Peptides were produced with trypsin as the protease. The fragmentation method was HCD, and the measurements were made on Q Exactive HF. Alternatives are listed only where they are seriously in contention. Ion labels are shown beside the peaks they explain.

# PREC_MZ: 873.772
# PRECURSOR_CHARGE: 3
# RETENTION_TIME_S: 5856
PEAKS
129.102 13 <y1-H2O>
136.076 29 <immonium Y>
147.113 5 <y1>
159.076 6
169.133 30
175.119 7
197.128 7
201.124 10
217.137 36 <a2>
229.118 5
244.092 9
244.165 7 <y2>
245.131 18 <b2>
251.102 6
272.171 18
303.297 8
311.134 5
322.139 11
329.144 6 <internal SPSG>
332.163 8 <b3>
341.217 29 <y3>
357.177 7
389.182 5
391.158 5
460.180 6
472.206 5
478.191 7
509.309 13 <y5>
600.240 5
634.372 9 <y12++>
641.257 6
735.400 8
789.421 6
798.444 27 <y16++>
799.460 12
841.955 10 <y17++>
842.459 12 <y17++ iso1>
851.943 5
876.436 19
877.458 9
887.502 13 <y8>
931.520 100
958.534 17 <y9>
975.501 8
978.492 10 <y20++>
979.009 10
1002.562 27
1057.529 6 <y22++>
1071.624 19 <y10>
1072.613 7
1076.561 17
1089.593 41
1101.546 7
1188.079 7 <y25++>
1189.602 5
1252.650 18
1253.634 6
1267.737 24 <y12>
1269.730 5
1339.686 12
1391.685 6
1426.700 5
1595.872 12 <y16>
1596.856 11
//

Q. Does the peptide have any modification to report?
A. Nope.

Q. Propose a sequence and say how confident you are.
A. LMSSSGTSDASPSGSPVLASYKPAPPK, very strong
Probable second peptide in the scan: SAYSSYSAPVSSSLSVR (2+), giving b2 = 159.076; y1 = 175.119; b3 = 322.139; y7 = 735.400; y9 = 931.520; y10 = 1002.562; y11 = 1089.593; y12 = 1252.650; y13 = 1339.686